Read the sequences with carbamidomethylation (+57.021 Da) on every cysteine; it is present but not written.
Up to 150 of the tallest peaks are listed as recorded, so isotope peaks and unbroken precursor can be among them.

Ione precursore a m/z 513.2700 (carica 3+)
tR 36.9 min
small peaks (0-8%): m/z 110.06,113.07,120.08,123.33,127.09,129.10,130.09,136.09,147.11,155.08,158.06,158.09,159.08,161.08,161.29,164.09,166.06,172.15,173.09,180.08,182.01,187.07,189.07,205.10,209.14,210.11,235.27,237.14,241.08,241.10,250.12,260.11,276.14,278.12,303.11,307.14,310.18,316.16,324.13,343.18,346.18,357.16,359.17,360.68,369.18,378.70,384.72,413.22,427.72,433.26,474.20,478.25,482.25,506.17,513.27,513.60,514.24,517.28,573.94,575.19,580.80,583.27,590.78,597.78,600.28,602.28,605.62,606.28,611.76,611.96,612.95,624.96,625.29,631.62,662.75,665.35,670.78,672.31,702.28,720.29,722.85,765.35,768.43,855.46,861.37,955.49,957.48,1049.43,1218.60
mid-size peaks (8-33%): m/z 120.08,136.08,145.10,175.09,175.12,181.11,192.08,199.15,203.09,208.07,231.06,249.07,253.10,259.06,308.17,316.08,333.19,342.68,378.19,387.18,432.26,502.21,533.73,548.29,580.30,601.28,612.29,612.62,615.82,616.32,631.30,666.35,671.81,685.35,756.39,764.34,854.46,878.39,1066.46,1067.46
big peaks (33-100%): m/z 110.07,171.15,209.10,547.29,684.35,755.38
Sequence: AHVAGFTVAHDVSAR (99%)
Elemental formula: C67H104N22O20
Monoisotopic mass: 1536.7797 Da
Explained intensity: 42%
Backbone bonds with an ion: 11 of 14
Observed mass: 1536.788 Da
Labelled peaks:
mz,ion
110.07,immonium H
120.08,immonium F
158.09,y1-NH3
175.12,y1
181.11,a2
209.10,b2
210.11,b2 isotope
276.14,internal-AGF
308.17,b3
316.16,y3-NH3
324.13,internal-AHD
333.19,y3
342.68,b7++
343.18,b7++ isotope
378.19,y7++
378.70,y7++ isotope
432.26,y4
433.26,y4 isotope
478.25,y9++
513.27,precursor+++
513.60,precursor+++ isotope
547.29,y5
548.29,y5 isotope
580.30,y11++
580.80,y11++ isotope
615.82,y12++
616.32,y12++ isotope
665.35,y13++
666.35,b7-H2O
684.35,b7
685.35,b7 isotope
755.38,y7
756.39,y7 isotope
854.46,b9
855.46,b9 isotope
955.49,y9

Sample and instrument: Source organism: Homo sapiens. Precursors were fragmented using HCD.